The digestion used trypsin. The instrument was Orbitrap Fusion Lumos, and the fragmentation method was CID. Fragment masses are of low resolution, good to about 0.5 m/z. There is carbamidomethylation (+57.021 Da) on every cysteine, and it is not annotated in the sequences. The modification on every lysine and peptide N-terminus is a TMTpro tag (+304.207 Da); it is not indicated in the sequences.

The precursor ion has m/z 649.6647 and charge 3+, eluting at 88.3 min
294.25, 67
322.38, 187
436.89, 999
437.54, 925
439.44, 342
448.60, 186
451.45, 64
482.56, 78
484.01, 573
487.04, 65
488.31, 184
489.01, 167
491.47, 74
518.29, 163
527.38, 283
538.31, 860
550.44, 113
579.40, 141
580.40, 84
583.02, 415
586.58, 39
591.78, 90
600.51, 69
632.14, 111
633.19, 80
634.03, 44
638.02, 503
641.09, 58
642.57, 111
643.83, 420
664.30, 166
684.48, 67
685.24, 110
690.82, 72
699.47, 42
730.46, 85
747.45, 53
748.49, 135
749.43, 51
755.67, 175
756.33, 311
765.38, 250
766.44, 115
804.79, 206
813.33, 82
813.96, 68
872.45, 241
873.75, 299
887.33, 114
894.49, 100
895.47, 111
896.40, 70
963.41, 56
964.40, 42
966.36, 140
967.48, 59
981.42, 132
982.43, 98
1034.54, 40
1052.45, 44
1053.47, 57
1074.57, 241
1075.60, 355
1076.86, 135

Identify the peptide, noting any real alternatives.
LQDSFASETNLDFR (confident, 99%)

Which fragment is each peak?
y3 at 436.89, b6^2+ at 484.01, b8-H2O^2+ at 583.02, b11^2+ at 756.33, y6 or y13^2+ at 765.38, y5 at 664.30, b6 at 966.36, b4 at 748.49, y8 at 981.42, b13^2+ at 887.33, y4 at 550.44, b9^2+ at 642.57, b5 at 895.47, y7 at 894.49, y8 isotope at 982.43, b4-H2O at 730.46, b12^2+ at 813.33, y8^2+ at 491.47, b5 isotope at 896.40, y10^2+ at 600.51, b6 isotope at 967.48, b7 at 1053.47, y8-H2O at 963.41, b4 isotope at 749.43, y9 at 1052.45, b10^2+ at 699.47, y8-H2O isotope at 964.40, y9-H2O at 1034.54

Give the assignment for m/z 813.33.
Identity of m/z 813.33: b12^2+ - the first 12 residues (LQDSFASETNLD), charge 2+.

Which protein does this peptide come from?
Nuclear pore complex protein Nup205 (NUP205, Q92621), residues 1936 to 1949.

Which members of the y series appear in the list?
y3, y4, y5, y7, y8, y9 and y10.